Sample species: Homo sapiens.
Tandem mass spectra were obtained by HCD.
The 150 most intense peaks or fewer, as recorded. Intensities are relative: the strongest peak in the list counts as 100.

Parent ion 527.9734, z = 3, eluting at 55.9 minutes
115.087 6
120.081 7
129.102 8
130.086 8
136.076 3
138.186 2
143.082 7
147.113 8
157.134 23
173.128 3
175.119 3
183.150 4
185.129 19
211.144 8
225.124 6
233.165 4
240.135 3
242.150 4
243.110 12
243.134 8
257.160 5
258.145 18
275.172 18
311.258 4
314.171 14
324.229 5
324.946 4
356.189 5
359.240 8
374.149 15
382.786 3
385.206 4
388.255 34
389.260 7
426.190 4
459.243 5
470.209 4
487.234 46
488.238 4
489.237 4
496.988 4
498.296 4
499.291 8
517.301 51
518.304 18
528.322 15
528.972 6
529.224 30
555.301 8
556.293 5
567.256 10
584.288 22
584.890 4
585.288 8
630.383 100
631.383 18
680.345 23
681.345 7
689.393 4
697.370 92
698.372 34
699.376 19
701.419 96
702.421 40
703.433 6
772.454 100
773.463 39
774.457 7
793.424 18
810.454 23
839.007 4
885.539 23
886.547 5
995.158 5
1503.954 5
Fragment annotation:
115.09,int. AA-CO
129.10,y1-H2O+
130.09,y1-NH3+
143.08,int. AA
147.11,y1+
157.13,int. LA-CO
183.15,int. LP-CO
185.13,int. LA
211.14,int. LP
225.12,int. IE-H2O
242.15,int. QL
243.11,int. NQ
243.13,int. IE
257.16,y2-H2O+
258.15,y2-NH3+
275.17,y2+
314.17,int. AIE
324.23,int. LPL
374.15,b3+
385.21,int. AAIE
388.26,y3+
389.26,y3+ isotope
470.21,b4-NH3+
487.23,b4+
488.24,b4+ isotope
499.29,y4-H2O+
517.30,y4+
518.30,y4+ isotope
556.29,a5+
567.26,b5-NH3+
584.29,b5+
585.29,b5+ isotope
630.38,y5+
631.38,y5+ isotope
680.35,b6-NH3+
681.35,b6-NH3+ isotope
697.37,b6+
698.37,b6+ isotope
699.38,b6+ 2nd isotope
701.42,y6+
702.42,y6+ isotope
772.45,y7+
773.46,y7+ isotope
793.42,b7-NH3+
810.45,b7+
885.54,y8+
886.55,y8+ isotope
Match: MNQLPLLAAIEIQK, 0.99
Mods: none
Calculated mass: 1580.8960 Da
Precursor mass error: +1.5 ppm
Share of listed intensity explained: 86%
Protein: Biotinidase (BTD, P43251)
Protein's organism: Homo sapiens
Measured neutral mass: 1580.898 Da
Residues whose order the peaks leave open: M1-Q3